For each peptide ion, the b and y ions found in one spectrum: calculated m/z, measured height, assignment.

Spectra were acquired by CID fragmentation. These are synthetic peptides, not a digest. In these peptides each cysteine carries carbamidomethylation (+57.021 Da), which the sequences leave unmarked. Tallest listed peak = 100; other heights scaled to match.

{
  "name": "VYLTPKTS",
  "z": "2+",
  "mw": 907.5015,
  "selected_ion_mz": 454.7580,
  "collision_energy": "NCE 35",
  "ms2": [[263.139, 57, "b2"], [323.692, 2, "y6 2+"], [376.223, 18, "b3"], [402.237, 1, "b7 2+"], [405.224, 4, "y7 2+"], [432.245, 24, "y4"], [477.271, 11, "b4"], [533.293, 38, "y5"], [646.377, 100, "y6"], [702.419, 2, "b6"], [803.466, 3, "b7"], [809.440, 4, "y7"]]
}

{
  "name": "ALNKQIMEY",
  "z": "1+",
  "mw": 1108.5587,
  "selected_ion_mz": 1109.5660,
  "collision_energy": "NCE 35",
  "ms2": [[427.266, 9, "b4"], [555.248, 33, "y4"], [668.409, 58, "b6"], [683.307, 5, "y5"], [799.449, 46, "b7"], [811.402, 12, "y6"], [925.445, 12, "y7"], [928.492, 100, "b8"]]
}

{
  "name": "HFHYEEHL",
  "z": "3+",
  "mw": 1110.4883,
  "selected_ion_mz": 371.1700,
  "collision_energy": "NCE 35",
  "ms2": [[132.102, 16, "y1"], [211.600, 18, "b3 2+"], [269.161, 4, "y2"], [285.135, 13, "b2"], [293.132, 9, "b4 2+"], [345.658, 38, "y5 2+"], [357.653, 11, "b5 2+"], [398.203, 10, "y3"], [414.188, 2, "y6 2+"], [422.194, 28, "b3"], [487.722, 18, "y7 2+"], [490.704, 100, "b7 2+"], [527.246, 15, "y4"], [585.257, 2, "b4"], [690.309, 11, "y5"], [714.299, 3, "b5"], [843.342, 9, "b6"]]
}

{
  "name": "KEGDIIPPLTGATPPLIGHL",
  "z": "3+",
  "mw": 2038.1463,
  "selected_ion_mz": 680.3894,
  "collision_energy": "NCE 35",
  "ms2": [[326.182, 3, "y3"], [373.732, 12, "y7 2+"], [377.211, 2, "b7 2+"], [424.255, 5, "y8 2+"], [425.737, 3, "b8 2+"], [430.193, 2, "b4"], [439.266, 2, "y4"], [482.279, 4, "b9 2+"], [532.803, 13, "b10 2+"], [538.809, 5, "y11 2+"], [543.277, 2, "b5"], [552.350, 9, "y5"], [561.314, 4, "b11 2+"], [596.832, 30, "b12 2+"], [647.356, 100, "b13 2+"], [649.403, 8, "y6"], [656.361, 37, "b6"], [692.403, 26, "y14 2+"], [746.456, 67, "y7"], [748.945, 7, "y15 2+"], [753.414, 1, "b7"], [800.951, 1, "b16 2+"], [847.504, 17, "y8"], [857.493, 5, "b17 2+"], [918.541, 3, "y9"], [963.551, 10, "b9"], [975.562, 5, "y10"], [1064.599, 4, "b10"], [1076.610, 2, "y11"], [1121.620, 2, "b11"], [1192.657, 2, "b12"], [1293.705, 4, "b13"]]
}